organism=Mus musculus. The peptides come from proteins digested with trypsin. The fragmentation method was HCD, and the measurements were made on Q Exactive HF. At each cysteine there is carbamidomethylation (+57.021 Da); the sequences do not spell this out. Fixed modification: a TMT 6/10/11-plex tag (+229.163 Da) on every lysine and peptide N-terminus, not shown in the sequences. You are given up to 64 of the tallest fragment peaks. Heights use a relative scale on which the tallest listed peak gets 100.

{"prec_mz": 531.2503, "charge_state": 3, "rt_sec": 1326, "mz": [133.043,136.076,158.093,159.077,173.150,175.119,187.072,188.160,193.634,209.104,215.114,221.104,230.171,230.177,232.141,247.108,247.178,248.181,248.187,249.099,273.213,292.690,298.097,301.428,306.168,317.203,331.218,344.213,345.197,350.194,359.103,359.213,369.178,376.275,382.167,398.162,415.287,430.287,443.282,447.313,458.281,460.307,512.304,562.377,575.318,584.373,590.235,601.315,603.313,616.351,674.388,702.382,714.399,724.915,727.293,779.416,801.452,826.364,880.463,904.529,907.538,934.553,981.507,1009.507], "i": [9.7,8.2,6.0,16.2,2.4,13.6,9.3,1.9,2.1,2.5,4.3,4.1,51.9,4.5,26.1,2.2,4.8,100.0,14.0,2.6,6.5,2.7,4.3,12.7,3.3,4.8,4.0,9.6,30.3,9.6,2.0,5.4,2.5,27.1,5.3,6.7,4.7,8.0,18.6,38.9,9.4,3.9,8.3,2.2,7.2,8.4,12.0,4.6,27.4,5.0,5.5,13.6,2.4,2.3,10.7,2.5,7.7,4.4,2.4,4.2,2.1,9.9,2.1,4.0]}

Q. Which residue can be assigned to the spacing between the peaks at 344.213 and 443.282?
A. The interval measures 99.069 and matches valine (V), residue mass 99.068.

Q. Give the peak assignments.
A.
m/z 230.171: intact tag
m/z 603.313: b3
m/z 232.141: y2
m/z 443.282: b2
m/z 702.382: b4
m/z 175.119: y1
m/z 590.235: y5-CH4SO
m/z 727.293: y6-CH4SO
m/z 133.043: imm C(cam)
m/z 344.213: b1
m/z 801.452: b5
m/z 575.318: a3
m/z 158.093: y1-NH3
m/z 674.388: a4
m/z 415.287: a2
m/z 826.364: y7-CH4SO
m/z 215.114: y2-NH3

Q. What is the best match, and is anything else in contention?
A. NVCVVHCM[+15.9949]DGR
Probability: 0.99
Probably co-isolated: DAVTYTEHAK, 3+, precursor 531.63. Ions: y1 376.275, y2 447.313, y3 584.373, b4 616.351, b5 779.416, b6 880.463, b7 1009.507